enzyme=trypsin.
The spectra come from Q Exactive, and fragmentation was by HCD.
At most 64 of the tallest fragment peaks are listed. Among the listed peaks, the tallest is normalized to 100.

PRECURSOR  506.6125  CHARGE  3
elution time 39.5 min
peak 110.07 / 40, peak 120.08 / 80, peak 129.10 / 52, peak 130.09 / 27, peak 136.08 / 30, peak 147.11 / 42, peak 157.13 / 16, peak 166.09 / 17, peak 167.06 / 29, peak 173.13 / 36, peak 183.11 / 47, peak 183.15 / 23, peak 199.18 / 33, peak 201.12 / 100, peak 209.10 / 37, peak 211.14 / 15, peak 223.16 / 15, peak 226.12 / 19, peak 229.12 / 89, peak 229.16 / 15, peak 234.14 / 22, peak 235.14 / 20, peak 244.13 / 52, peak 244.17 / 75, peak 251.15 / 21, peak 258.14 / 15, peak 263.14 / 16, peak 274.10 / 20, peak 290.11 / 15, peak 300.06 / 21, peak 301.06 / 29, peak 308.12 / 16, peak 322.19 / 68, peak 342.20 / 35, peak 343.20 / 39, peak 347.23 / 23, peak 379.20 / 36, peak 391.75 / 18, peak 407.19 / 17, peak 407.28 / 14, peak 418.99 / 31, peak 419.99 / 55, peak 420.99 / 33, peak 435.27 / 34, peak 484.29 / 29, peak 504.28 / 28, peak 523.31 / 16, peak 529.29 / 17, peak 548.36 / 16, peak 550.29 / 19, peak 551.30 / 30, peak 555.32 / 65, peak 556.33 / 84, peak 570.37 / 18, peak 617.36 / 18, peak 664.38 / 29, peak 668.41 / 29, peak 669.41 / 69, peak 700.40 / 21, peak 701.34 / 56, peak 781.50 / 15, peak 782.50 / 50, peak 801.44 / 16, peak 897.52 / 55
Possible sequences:
1) KEFVLTVGDGDLPK (99%)
Modified residues: none
Theoretical neutral mass: 1516.8137 Da
Error: +1.3 ppm
Intensity explained: 22%
Order taken from the database: K1-E2, F3-V4, T6-V7, G8-D9, G10-L12
Interpreted peaks: immonium F 120.08; y1-H2O 129.10; y1-NH3 130.09; y1 147.11; b4-NH3(2+) 244.13; y2 244.17; b2 258.14; b4 504.28; y5 529.29; b5 617.36; b6-H2O 700.40; y7 701.34